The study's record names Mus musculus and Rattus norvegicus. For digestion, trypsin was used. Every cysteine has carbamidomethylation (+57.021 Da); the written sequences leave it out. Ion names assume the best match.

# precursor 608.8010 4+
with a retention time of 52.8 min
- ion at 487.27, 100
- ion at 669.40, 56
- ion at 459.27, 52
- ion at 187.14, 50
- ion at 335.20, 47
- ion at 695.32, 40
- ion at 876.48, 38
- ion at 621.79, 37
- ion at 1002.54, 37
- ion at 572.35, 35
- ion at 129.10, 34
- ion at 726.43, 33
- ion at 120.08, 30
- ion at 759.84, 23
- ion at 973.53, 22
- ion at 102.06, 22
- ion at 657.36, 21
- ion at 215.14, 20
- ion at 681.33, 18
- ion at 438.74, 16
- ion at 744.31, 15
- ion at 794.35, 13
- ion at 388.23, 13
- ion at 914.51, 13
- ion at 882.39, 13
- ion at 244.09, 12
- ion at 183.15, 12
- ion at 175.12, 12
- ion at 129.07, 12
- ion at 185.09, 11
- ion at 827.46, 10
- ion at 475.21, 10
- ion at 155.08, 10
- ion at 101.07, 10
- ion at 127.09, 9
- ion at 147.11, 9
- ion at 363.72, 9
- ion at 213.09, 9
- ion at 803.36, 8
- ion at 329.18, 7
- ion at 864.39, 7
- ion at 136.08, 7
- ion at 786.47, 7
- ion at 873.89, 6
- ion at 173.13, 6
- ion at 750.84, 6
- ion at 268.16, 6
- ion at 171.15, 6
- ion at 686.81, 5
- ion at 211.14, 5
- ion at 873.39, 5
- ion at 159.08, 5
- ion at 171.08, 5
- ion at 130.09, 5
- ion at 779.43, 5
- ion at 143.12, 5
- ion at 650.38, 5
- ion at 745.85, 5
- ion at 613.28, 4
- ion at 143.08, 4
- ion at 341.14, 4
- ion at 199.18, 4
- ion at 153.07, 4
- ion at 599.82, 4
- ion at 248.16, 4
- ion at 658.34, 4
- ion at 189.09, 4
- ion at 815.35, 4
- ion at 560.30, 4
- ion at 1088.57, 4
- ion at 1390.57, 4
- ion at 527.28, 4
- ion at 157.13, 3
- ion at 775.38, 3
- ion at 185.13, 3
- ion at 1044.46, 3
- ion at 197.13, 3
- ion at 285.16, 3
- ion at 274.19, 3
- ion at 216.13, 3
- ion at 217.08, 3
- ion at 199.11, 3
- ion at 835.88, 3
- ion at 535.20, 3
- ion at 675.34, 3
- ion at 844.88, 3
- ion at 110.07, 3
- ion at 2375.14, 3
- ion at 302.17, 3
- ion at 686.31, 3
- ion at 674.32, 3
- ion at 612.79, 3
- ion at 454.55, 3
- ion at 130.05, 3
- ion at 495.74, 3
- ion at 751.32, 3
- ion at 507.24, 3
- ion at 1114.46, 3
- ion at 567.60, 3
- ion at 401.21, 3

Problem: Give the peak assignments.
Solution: 102.06 is immonium E, 120.08 is immonium F, 127.09 is int. GP-CO, 143.08 is b3-H2O++, 155.08 is int. GP, 157.13 is int. LA-CO, 159.08 is int. TG, 171.08 is int. ST-H2O, 175.12 is y1, 183.15 is int. PL-CO, 185.09 is int. PD-CO, 185.13 is int. LA, 189.09 is int. ST, 199.11 is b2-NH3, 211.14 is int. PL, 213.09 is int. PD, 216.13 is b2, 217.08 is int. ES, 268.16 is int. GPL, 274.19 is y2, 285.16 is b3-H2O, 335.20 is y6++, 363.72 is y7++, 388.23 is y3, 459.27 is y4, 475.21 is b5, 572.35 is y5, 612.79 is b12-H2O++, 613.28 is b12-NH3++, 621.79 is b12++, 669.40 is y6, 686.31 is b13-H2O++, 686.81 is b13-NH3++, 695.32 is b13++, 726.43 is y7, 744.31 is b8, 750.84 is b14-H2O++, 751.32 is b14-NH3++, 759.84 is b14++, 794.35 is b15-H2O++, 803.36 is b15++, 827.46 is y8, 844.88 is b16-H2O++, 873.39 is b17-H2O++, 873.89 is b17-NH3++, 882.39 is b17++, 914.51 is y9

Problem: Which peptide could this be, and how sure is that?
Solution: KSSGDGPDLRDNFESTGPLANVR
Match confidence: very strong
Competing matches: none
Probably mixed in: GADPPEFAALTK (2+), giving 129.07 is b2, 147.11 is y1, 244.09 is b3, 248.16 is y2, 341.14 is b4, 650.38 is y6, 779.43 is y7, 876.48 is y8, 973.53 is y9, 1088.57 is y10